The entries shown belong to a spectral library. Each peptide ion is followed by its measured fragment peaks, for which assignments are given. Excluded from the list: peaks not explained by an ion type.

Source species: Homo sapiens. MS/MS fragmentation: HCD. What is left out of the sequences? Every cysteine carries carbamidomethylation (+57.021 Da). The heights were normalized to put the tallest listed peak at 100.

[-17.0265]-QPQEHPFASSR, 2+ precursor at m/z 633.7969
175.119,6 [y1]
181.096,3 [a2]
209.092,3 [b2]
258.108,7 [internal QE]
337.150,17 [b3]
349.182,8 [y3]
392.198,4 [y7-H2O++]
401.203,7 [y7++]
420.220,8 [y4]
466.193,4 [b4]
521.242,4 [y9-NH3++]
567.287,7 [y5]
575.257,25 [a5]
603.251,30 [b5]
624.785,7 [p-H2O++]
625.288,7 [p-NH3++]
646.329,3 [y6-H2O]
664.340,100 [y6]
801.400,19 [y7]
847.369,5 [b7]
918.411,5 [b8]
930.441,5 [y8]
Posterior probability: 99%

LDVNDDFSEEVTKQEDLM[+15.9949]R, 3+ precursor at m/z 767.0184
175.119,13 [y1]
201.123,42 [a2]
214.118,15 [internal VN]
229.118,100 [b2]
235.107,11 [internal FS]
345.105,14 [internal NDD]
371.239,56 [y3-CH4SO]
435.240,73 [y3]
486.264,12 [y4-CH4SO]
550.268,26 [y4]
615.309,13 [y5-CH4SO]
679.308,27 [y5]
740.848,30 [y12++]
741.351,38 [y12++ M+1]
743.371,59 [y6-CH4SO]
782.386,30 [y13-CH4SO++]
807.360,34 [y6]
814.392,24 [y13++]
871.899,30 [y14++]
897.410,32 [y15-CH4SO++]
929.417,34 [y15++]
935.455,12 [y7]
972.504,56 [y8-CH4SO]
986.427,34 [y16++]
986.934,76 [y16++ M+1]
1036.499,45 [y8]
1071.574,11 [y9-CH4SO]
Posterior probability: 99%

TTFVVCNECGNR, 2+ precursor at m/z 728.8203
175.107,5 [a2]
185.092,11 [b2-H2O]
203.102,12 [b2]
219.149,13 [internal FV-CO]
247.143,14 [internal FV]
332.160,57 [b3-H2O]
350.170,27 [b3]
449.239,15 [b4]
506.213,12 [y4]
749.297,19 [y6]
909.329,86 [y7]
1008.398,100 [y8]
1107.462,38 [y9]
1254.529,21 [y10]
Posterior probability: 99%

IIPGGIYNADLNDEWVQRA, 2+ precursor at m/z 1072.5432
136.076,17 [imm(Y)]
155.082,9 [internal PG]
199.181,25 [a2]
212.103,28 [internal PGG]
227.176,9 [b2]
228.134,5 [internal LN]
246.156,9 [y2]
325.187,36 [internal IPGG]
374.215,15 [y3]
473.284,13 [y4]
488.251,16 [internal PGGIY]
557.272,8 [y9-NH3++]
602.290,6 [internal PGGIYN]
659.363,13 [y5]
788.407,11 [y6]
903.433,9 [y7]
950.953,10 [y17-NH3++]
959.459,100 [y17++]
1017.476,17 [y8]
1130.561,18 [y9]
1245.587,31 [y10]
1316.625,19 [y11]
1430.667,24 [y12]
1593.731,29 [y13]
1917.912,10 [y17]
Posterior probability: 99%